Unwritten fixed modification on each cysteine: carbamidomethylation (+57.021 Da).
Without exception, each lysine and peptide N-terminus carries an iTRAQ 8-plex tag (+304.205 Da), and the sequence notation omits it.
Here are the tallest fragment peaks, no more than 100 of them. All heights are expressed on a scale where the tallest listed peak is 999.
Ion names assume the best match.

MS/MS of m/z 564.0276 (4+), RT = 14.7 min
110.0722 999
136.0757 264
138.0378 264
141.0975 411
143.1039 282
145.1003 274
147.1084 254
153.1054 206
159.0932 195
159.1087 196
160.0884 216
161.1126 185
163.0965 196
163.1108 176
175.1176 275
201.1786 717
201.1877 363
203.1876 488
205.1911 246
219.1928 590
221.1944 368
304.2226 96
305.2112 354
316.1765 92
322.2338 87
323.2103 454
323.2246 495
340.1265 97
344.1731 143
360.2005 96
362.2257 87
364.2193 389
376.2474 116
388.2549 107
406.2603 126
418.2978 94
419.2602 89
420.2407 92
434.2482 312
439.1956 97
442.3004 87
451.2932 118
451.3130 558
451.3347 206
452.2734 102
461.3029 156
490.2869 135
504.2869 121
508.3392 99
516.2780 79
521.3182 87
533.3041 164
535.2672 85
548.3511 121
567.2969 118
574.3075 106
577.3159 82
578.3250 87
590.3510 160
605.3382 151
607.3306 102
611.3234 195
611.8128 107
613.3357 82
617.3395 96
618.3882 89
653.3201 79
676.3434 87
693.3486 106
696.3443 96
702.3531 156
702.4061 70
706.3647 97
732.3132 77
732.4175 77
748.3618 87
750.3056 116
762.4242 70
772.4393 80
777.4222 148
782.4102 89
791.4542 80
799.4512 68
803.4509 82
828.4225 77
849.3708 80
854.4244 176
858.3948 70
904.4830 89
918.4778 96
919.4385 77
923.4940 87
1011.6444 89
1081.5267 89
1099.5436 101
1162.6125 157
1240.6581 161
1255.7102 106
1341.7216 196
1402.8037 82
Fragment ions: y1 = 451.3130, y4(2+) = 362.2257, y9(2+) = 607.3306, b1 = 376.2474, b2 = 490.2869, b3 = 577.3159, y2-17 = 521.3182, b5-17 = 748.3618, tag ion = 305.2112
Potential peptides: {"ANSSTSSTSSTSQNASK": 0.90}
PTMs: only the fixed ones
Chemical formula: C75[13C]14H153N27[15N]2O38
Monoisotopic mass: 2252.1342 Da
Mass error: -23.4 ppm
Matched intensity: 9%
Bonds covered: 6 of 16
Observed mass: 2252.081 Da
Stretches of unproven order: S4-T8, S9-Q13, N14-S16

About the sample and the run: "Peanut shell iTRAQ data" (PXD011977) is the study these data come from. Source species: Arachis hypogaea. Sample conditions: run type: fraction series; material: shell; extract: high-pH reversed-phase peptide fraction; itraq channels: mixed treatment conditions. The digesting enzyme was trypsin. Instrument = TripleTOF 5600.